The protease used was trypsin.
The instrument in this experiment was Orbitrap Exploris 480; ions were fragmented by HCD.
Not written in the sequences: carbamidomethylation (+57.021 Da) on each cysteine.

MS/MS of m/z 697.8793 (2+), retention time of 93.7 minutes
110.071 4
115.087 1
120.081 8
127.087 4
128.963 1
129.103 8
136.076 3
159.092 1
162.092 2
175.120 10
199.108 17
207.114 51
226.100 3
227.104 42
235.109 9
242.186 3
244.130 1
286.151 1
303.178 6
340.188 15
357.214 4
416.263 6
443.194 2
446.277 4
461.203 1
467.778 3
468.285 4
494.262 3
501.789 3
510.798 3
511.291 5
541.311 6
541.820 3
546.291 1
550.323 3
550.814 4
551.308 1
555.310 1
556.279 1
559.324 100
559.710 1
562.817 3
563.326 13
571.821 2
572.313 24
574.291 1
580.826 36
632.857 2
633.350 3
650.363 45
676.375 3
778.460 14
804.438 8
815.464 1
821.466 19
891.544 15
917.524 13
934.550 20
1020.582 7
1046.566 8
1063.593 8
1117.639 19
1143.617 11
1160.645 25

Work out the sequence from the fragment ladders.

The neutral mass is 1393.744 Da for the 2+ precursor at m/z 697.8793.

y ladder, starting at 19.018 for water plus a proton, read from the C-terminus:
y1 175.120: +156.102 = R
y2 303.178: +128.058 = Q
y3 416.263: +113.085 = L/I
y4 563.326: +147.063 = F
y5 650.363: +87.037 = S
y6 821.466: +171.103 = K(+43.01)
y7 934.550: +113.084 = L/I
y8 1063.593: +129.043 = E
y9 1160.645: +97.052 = P
Between the last y ion and the whole peptide (MH+): 234.11 = maybe A + Y, or F + S, or H + P; order not shown

The b ions, taken from the N-terminus, build up from a proton (1.007):
b2 235.109: +234.102 = maybe A + Y, or F + S, or H + P; order not shown
b4 461.203: +226.094 = maybe E + P; order not shown
b5 574.291: +113.088 = L/I

Combined: [gap 234.102]PELK[+43.0058]SFLQR. These steps give only the mass of each gap. L stands for leucine or isoleucine, which have the same mass.

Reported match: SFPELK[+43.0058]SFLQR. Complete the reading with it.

234.102 = SF (calculated 234.100)
The whole peptide comes to 1393.735 Da, against 1393.744 measured.

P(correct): 90%
Peak assignments: 120.08 imm(F), 175.12 y1, 199.11 int PE-CO, 207.11 a2, 227.10 int PE, 235.11 b2, 286.15 y2-NH3, 303.18 y2, 340.19 int PEL, 416.26 y3, 443.19 b4-H2O, 461.20 b4, 467.78 y7^2, 511.29 int PELK[+43.0058], 546.29 a5, 556.28 b5-H2O, 563.33 y4, 571.82 y9-H2O^2, 572.31 y9-NH3^2, 574.29 b5, 580.83 y9^2, 650.36 y5, 804.44 y6-NH3, 821.47 y6, 917.52 y7-NH3, 934.55 y7, 1046.57 y8-NH3, 1063.59 y8, 1143.62 y9-NH3, 1160.65 y9